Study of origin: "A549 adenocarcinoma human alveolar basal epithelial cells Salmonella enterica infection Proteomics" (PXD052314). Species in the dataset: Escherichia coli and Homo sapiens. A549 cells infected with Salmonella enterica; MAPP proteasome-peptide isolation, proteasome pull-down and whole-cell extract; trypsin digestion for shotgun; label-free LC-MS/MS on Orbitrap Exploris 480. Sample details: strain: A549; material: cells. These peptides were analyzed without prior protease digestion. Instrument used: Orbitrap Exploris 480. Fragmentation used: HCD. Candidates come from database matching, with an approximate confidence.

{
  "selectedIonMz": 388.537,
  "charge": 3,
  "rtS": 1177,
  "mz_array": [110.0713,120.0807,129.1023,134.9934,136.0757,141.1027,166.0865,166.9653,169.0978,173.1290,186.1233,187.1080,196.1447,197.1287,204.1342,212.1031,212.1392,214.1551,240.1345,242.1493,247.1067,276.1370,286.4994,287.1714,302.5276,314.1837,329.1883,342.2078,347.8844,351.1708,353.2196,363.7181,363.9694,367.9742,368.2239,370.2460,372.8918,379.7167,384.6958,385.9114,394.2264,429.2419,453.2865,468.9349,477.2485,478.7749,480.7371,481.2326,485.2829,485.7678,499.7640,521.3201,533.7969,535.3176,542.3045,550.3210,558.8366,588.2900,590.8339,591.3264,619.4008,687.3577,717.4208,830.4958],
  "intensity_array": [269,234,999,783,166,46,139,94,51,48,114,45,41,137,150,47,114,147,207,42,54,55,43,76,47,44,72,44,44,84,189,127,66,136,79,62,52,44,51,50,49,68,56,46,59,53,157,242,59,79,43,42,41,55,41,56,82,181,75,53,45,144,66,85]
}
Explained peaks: 166.0865 (y1) | 588.2900 (y4) | 687.3577 (y5) | 186.1233 (b2) | 314.1837 (b3) | 477.2485 (b4) | 499.7640 (b8++) | 480.7371 (y7-H2O++) | 481.2326 (y7-NH3++) | 169.0978 (b2-NH3) | 110.0713 (immonium H) | 120.0807 (immonium F) | 136.0757 (immonium Y)
Best hit: GKQYVERHF (confidence 99%)
Mods: none; Chemical formula: C53H78N16O14; Share of listed intensity explained: 26%; Bonds covered: 5 of 8; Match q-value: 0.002; Observed mass: 1162.589 Da